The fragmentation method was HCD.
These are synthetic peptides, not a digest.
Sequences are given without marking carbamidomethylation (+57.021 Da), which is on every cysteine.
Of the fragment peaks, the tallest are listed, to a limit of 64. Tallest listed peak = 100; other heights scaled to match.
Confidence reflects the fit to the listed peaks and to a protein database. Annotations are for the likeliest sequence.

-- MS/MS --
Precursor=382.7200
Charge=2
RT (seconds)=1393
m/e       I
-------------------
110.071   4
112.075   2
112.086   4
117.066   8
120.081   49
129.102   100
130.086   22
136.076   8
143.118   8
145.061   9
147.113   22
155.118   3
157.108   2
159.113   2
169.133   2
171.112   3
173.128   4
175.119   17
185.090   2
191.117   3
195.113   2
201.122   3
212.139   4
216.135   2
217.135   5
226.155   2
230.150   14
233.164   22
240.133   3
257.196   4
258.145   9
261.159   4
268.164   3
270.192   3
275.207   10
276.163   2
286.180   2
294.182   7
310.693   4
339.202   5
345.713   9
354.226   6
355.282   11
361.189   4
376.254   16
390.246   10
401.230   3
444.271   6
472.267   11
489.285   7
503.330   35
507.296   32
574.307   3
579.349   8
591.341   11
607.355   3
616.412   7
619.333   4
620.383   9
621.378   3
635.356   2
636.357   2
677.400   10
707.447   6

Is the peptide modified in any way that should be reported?
None.

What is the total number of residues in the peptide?
It has 7 residues.

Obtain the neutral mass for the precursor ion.
First m/z − 1.00728, then × 2: 763.425 Da.

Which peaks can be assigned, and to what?
117.066 = a2, 129.102 = y1-H2O, 130.086 = y1-NH3, 145.061 = b2, 147.113 = y1, 230.150 = a3, 240.133 = b3-H2O, 257.196 = y2-H2O, 258.145 = b3, 275.207 = y2, 310.693 = y5²⁺, 339.202 = y6²⁺, 361.189 = int. MTK, 376.254 = y3, 489.285 = y4-H2O, 507.296 = y4, 620.383 = y5, 677.400 = y6

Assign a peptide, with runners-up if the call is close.
SGLMTKK
Confidence in the match: 0.99

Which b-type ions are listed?
b2 and b3.

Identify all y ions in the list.
y1, y2, y3, y4, y5 and y6.